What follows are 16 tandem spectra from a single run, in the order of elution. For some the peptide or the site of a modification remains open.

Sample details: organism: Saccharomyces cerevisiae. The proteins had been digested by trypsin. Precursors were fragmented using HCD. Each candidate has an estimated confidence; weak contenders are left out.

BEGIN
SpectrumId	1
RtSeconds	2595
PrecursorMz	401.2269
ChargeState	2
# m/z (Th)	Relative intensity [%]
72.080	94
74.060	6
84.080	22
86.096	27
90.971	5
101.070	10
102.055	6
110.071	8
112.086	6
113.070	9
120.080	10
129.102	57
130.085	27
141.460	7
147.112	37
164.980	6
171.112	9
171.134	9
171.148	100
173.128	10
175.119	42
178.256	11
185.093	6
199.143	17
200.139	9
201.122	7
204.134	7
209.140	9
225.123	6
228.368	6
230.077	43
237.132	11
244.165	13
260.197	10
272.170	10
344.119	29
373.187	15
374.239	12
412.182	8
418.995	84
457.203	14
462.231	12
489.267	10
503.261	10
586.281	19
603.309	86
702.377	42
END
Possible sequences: {"VVNDNIK": "99%"}
Modified residues: none | Matched intensity: 64% | Stretches of unproven order: none
Assigned peaks: 171.15 is a2, 72.08 is imm V, 603.31 is y5, 129.10 is y1-H2O, 230.08 is int. ND, 702.38 is y6, 147.11 is y1, 344.12 is int. NDN, 130.09 is y1-NH3, 86.10 is imm L/I, 84.08 is imm K-NH3, 586.28 is y5-NH3, 199.14 is b2, 457.20 is int. NDNI, 374.24 is y3, 260.20 is y2, 489.27 is y4

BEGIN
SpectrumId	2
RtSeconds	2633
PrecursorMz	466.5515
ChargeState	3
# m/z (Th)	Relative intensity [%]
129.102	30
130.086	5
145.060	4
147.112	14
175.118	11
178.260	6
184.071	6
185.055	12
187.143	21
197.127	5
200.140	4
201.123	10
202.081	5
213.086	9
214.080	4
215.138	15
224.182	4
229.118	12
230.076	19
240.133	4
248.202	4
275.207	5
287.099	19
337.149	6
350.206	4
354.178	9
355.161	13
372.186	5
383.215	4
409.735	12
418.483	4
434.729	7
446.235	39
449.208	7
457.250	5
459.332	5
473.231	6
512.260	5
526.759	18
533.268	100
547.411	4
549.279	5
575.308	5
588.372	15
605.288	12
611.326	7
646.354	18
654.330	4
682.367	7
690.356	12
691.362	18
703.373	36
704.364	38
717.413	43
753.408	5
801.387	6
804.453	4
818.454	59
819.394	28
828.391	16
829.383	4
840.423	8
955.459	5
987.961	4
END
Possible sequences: {"SGSNPDSAAVEHAR": "90%"}
Modified residues: none | Matched intensity: 9% | Stretches of unproven order: S1-G2, S3-N4, H12-A13
Assigned peaks: 526.76 is y10++, 175.12 is y1, 840.42 is y8, 611.33 is y5, 682.37 is y6, 955.46 is y9, 753.41 is y7, 512.26 is y4, 383.22 is y3, 145.06 is b2, 214.08 is b3-H2O

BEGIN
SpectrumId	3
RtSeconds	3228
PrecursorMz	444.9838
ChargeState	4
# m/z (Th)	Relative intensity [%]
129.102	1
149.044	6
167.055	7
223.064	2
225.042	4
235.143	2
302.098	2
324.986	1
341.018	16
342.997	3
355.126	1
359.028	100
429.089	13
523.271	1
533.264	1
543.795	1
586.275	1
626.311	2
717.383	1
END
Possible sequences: {"GTAAFKDPHHVEIAQR": "60%"}
Assigned peaks: 543.80 is y9++

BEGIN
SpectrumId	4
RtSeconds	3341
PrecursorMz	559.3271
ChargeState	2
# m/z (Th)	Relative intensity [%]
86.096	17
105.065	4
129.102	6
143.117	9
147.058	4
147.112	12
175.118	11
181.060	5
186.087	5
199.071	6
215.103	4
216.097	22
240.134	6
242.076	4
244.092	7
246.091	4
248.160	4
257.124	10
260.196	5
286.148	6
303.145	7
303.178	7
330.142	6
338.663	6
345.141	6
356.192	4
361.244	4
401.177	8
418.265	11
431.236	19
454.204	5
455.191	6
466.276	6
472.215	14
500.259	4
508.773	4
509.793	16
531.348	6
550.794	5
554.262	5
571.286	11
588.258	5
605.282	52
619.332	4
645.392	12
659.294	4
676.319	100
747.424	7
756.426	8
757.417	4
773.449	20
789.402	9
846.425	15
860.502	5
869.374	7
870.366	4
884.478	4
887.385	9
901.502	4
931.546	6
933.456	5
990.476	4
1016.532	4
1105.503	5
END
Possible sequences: {"VSALKEEITK": "90%"}
Modified residues: none | Matched intensity: 15% | Stretches of unproven order: none
Assigned peaks: 86.10 is imm L/I, 509.79 is y9++, 147.11 is y1, 747.42 is y6, 931.55 is y8, 240.13 is b3-H2O, 129.10 is y1-H2O, 466.28 is y8++, 860.50 is y7, 619.33 is y5, 248.16 is y2, 361.24 is y3

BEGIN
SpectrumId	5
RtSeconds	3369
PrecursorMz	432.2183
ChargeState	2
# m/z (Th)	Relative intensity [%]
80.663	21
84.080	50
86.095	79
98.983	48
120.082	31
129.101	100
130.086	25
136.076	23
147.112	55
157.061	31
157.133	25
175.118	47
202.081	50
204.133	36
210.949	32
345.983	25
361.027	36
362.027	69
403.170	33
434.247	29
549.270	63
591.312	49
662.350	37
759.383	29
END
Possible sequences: {"SNLDC[+71.0371]IK": "90%"}
Assigned peaks: 129.10 is y1-H2O, 86.10 is imm L/I, 549.27 is y4, 147.11 is y1, 84.08 is imm K-NH3, 202.08 is b2, 662.35 is y5, 434.25 is y3, 759.38 is y6-NH3, 130.09 is y1-NH3

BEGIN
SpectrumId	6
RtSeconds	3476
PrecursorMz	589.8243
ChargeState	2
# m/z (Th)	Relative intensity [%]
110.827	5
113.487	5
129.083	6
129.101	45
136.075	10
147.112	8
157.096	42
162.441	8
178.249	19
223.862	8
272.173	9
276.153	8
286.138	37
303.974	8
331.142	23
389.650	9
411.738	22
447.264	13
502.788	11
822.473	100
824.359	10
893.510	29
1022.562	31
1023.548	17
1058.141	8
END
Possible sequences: {"GVEAPYSSLKK": "90%"}
Modified residues: none | Matched intensity: 69% | Stretches of unproven order: G1-V2, P5-K10
Assigned peaks: 822.47 is y7, 129.10 is a2, 157.10 is b2, 286.14 is b3, 1022.56 is y9, 893.51 is y8, 411.74 is y7++, 447.26 is y8++, 136.08 is imm Y, 147.11 is y1

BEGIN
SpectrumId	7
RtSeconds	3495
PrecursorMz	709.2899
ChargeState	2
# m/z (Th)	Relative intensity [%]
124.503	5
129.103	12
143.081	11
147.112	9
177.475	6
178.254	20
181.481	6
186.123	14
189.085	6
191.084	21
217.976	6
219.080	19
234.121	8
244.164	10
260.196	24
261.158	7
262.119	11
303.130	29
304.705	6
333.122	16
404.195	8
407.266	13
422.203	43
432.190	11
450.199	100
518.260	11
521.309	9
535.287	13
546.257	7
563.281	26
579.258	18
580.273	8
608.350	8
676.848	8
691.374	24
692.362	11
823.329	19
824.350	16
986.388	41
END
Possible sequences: {"SMNVYEDGC[+71.0371]SNK": "90%"}
Assigned peaks: 986.39 is y8, 191.08 is a2, 219.08 is b2, 823.33 is y7, 579.26 is y5, 333.12 is b3, 129.10 is y1-H2O, 432.19 is b4, 147.11 is y1, 404.20 is a4, 261.16 is y2

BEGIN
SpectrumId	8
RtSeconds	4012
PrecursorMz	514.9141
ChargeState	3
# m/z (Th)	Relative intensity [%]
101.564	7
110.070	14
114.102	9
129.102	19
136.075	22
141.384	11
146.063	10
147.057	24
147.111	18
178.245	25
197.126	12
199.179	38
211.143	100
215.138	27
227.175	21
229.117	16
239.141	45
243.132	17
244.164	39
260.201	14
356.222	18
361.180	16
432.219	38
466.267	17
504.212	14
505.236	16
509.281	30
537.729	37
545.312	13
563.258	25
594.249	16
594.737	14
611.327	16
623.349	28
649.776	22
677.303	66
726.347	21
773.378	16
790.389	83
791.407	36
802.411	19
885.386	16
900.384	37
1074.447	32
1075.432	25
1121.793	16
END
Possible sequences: {"ILEIC[+71.0371]C[+71.0371]DETHPK": "90%"}
Assigned peaks: 244.16 is y2, 199.18 is a2, 537.73 is y8++, 900.38 is y7, 1074.45 is y8, 649.78 is y10-H2O++, 227.18 is b2, 726.35 is y6, 129.10 is y1-H2O, 356.22 is b3, 147.11 is y1, 611.33 is y5, 110.07 is imm H

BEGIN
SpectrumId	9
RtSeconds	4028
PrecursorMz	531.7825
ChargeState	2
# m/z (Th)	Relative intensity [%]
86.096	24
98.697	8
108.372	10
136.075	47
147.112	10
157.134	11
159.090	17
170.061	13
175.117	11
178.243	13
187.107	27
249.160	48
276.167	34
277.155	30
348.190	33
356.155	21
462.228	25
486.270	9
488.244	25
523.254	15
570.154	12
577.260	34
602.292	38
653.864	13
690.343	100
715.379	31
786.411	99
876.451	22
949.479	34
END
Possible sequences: {"IYAINPDTR": "99%"}
Modified residues: none | Matched intensity: 56% | Stretches of unproven order: P6-D7
Assigned peaks: 786.41 is y7, 249.16 is a2, 136.08 is imm Y, 602.29 is y5, 276.17 is y2, 949.48 is y8, 348.19 is b3, 715.38 is y6, 277.16 is b2, 488.24 is y4, 86.10 is imm L/I, 175.12 is y1

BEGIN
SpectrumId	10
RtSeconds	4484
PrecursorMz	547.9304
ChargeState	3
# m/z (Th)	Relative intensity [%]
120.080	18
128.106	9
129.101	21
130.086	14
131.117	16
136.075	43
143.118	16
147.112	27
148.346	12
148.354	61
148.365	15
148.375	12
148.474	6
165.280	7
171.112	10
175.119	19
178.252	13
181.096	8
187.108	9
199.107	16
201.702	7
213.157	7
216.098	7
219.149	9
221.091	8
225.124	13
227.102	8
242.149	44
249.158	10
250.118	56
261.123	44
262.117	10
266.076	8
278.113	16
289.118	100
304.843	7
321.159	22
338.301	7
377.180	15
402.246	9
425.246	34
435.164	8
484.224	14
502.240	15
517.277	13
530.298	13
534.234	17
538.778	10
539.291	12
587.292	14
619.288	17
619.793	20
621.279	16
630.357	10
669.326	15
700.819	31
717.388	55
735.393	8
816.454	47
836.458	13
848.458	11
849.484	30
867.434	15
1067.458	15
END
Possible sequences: {"LQYGLGM[+15.9949]EIHYC[+71.0371]K": "90%"}
Assigned peaks: 242.15 is b2, 136.08 is imm Y, 700.82 is y11++, 147.11 is y1, 321.16 is y2, 129.10 is y1-H2O, 619.79 is y10++ 13C, 534.23 is y8++, 619.29 is y10++, 621.28 is y4, 1067.46 is y8, 130.09 is y1-NH3, 484.22 is y3, 587.29 is y10-CH4SO++, 225.12 is b2-NH3

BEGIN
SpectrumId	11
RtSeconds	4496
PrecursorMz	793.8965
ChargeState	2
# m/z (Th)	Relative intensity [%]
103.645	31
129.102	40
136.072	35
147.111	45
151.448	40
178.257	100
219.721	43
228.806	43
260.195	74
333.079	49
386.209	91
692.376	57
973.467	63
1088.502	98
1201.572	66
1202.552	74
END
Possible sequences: {"ISNALDGSHSVMDLK": "90%"}
Modified residues: none | Matched intensity: 56% | Stretches of unproven order: I1-A4, G7-H9, S10-D13
Assigned peaks: 1088.50 is y10, 386.21 is b4, 260.20 is y2, 1201.57 is y11, 973.47 is y9, 692.38 is y6, 147.11 is y1, 129.10 is y1-H2O

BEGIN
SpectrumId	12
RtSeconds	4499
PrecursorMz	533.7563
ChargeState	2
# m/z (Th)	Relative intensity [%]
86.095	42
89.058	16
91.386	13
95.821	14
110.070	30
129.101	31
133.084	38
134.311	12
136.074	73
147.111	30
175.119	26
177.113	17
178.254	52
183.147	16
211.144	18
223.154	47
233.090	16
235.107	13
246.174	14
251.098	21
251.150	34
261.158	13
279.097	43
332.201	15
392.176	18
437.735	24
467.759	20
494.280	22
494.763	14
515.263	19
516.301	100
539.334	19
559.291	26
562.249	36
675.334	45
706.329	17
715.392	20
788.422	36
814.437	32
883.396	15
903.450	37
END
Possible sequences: {"YDLLDDANK": "99%"}
Modified residues: none | Matched intensity: 34% | Stretches of unproven order: D5-A7
Assigned peaks: 136.07 is imm Y, 675.33 is y6, 279.10 is b2, 86.10 is imm L/I, 903.45 is y8, 562.25 is y5, 788.42 is y7, 147.11 is y1, 251.10 is a2, 392.18 is b3, 261.16 is y2

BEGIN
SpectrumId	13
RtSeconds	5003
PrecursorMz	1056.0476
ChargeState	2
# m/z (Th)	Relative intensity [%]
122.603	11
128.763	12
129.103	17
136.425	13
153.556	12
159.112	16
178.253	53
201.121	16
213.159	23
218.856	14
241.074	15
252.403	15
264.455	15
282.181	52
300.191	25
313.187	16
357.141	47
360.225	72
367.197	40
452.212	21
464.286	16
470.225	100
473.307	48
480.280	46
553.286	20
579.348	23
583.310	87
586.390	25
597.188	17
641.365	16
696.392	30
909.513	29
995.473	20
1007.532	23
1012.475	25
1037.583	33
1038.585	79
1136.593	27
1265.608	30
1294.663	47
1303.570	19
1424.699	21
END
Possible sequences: {"VLSVTSTESAENSNIVIGYK": "90%"}
Modified residues: none | Matched intensity: 23% | Stretches of unproven order: V1-L2, V4-E8, S9-A10, E11-I15, G18-K20
Assigned peaks: 282.18 is b3-H2O, 1294.66 is y12, 480.28 is y4, 367.20 is y3, 1136.59 is y10, 300.19 is b3, 213.16 is b2, 579.35 is y5, 129.10 is y1-H2O

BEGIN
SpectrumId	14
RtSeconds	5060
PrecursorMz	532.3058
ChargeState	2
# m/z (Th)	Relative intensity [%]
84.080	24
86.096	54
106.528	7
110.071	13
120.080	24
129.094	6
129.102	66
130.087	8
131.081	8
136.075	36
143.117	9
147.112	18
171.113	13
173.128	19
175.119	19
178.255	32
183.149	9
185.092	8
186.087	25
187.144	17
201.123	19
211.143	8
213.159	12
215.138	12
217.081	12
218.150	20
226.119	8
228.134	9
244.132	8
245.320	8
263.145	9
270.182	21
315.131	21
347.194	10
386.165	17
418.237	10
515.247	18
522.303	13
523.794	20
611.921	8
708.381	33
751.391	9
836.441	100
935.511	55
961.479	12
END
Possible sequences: {"KVQWSFLR": "99%"}
Modified residues: none | Matched intensity: 41% | Stretches of unproven order: S5-L7
Assigned peaks: 836.44 is y6, 935.51 is y7, 86.10 is imm L/I, 708.38 is y5, 84.08 is imm K-NH3, 120.08 is imm F, 523.79 is precursor-NH3++, 175.12 is y1, 522.30 is y4, 263.15 is b4-NH3++, 211.14 is b2-NH3

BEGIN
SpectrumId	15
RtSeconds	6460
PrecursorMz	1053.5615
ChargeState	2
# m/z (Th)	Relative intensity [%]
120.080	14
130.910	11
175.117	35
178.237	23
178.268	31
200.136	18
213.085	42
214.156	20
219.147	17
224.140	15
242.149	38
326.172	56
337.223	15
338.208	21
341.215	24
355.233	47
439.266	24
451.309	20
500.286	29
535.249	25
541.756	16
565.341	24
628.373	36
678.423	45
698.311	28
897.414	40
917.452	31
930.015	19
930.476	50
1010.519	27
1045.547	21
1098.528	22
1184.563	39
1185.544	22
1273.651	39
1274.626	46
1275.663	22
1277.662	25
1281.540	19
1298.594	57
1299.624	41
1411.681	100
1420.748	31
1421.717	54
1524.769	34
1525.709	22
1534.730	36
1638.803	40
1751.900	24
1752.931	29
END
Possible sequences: {"QLLLNILNSSIAQYSGSER": "99%"}
Modified residues: none | Matched intensity: 41% | Stretches of unproven order: Q1-L2, S9-I11, A12-Q13, S15-E18
Assigned peaks: 1411.68 is y13, 1298.59 is y12, 355.23 is b3, 678.42 is b6-NH3, 1638.80 is y15, 897.41 is y8, 1184.56 is y11, 242.15 is b2, 175.12 is y1, 1524.77 is y14, 698.31 is y6, 535.25 is y5, 1751.90 is y16, 565.34 is b5-NH3, 338.21 is b3-NH3, 214.16 is a2, 224.14 is b2-H2O, 337.22 is b3-H2O

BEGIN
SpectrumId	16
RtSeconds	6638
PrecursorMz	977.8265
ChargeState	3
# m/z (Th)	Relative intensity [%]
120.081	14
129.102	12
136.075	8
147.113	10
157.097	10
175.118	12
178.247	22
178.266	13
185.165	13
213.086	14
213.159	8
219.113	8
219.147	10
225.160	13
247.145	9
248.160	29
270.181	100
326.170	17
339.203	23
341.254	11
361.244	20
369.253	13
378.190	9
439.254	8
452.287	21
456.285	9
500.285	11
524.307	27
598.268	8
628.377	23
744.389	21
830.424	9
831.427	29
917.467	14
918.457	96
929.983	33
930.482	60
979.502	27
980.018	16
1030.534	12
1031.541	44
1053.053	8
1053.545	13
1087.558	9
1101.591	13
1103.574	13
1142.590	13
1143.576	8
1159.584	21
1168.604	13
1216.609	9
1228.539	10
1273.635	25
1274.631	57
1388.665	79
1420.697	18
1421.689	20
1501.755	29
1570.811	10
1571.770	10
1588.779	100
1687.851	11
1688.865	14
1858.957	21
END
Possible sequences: {"FASAGYMVFVPDILFGDAISSDKPIDR": "99%"}
Modified residues: none | Matched intensity: 28% | Stretches of unproven order: F1-A2, S3-V8, P11-L14, S21-D22, P24-D26
Assigned peaks: 930.48 is y17++ 13C, 929.98 is y17++, 979.50 is y18++, 1273.64 is y12, 628.38 is y5, 1858.96 is y17, 1159.58 is y21-NH3++, 1421.69 is y13 13C, 1420.70 is y13, 326.17 is int. PDI, 120.08 is imm F, 917.47 is y8, 1101.59 is y10, 175.12 is y1, 1030.53 is y9, 500.29 is y4, 830.42 is y7, 1216.61 is y11, 1053.05 is y19++, 439.25 is int. PDIL, 136.08 is imm Y, 219.11 is b2